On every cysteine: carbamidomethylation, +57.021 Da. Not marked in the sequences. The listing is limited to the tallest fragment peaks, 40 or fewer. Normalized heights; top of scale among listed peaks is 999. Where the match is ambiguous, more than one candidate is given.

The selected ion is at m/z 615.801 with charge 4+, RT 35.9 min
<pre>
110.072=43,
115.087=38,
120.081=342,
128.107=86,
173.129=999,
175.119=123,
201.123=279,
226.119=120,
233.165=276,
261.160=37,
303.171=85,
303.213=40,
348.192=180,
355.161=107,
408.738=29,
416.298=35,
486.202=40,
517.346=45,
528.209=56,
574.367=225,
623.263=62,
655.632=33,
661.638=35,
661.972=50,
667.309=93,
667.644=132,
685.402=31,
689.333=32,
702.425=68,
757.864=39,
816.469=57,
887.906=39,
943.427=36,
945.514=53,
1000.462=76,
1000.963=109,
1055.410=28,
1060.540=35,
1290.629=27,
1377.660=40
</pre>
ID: SIFIPQEMHSTEDENQGTIKR
Posterior probability: 99%
PTMs: none | Theoretical neutral mass: 2459.1751 Da | Matched intensity: 90% | Backbone bonds with an ion: 16 of 20 | Source protein: Mitogen-activated protein kinase kinase kinase kinase 3 (MAP4K3, Q8IVH8) | Taxon: Homo sapiens
Labelled peaks:
<pre>
110.072=43 (imm H),
115.087=38 (unassigned),
120.081=342 (imm F),
128.107=86 (unassigned),
173.129=999 (a2),
175.119=123 (y1),
201.123=279 (b2),
226.119=120 (internal PQ),
233.165=276 (internal IF-CO),
261.160=37 (internal IF),
303.171=85 (unassigned),
303.213=40 (y2),
348.192=180 (b3),
355.161=107 (internal PQE),
408.738=29 (y7^2),
416.298=35 (y3),
486.202=40 (internal PQEM),
517.346=45 (y4),
528.209=56 (unassigned),
574.367=225 (y5),
623.263=62 (internal PQEMH),
655.632=33 (unassigned),
661.638=35 (unassigned),
661.972=50 (unassigned),
667.309=93 (y17^3),
667.644=132 (y17^3+i),
685.402=31 (y6-NH3),
689.333=32 (y12^2),
702.425=68 (y6),
757.864=39 (y13^2),
816.469=57 (y7),
887.906=39 (y15^2),
943.427=36 (y16-NH3^2),
945.514=53 (y8),
1000.462=76 (y17^2),
1000.963=109 (y17^2+i),
1055.410=28 (unassigned),
1060.540=35 (y9),
1290.629=27 (y11),
1377.660=40 (y12)
</pre>

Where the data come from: The sample originates from Homo sapiens. The sample was digested using trypsin. These are HCD spectra.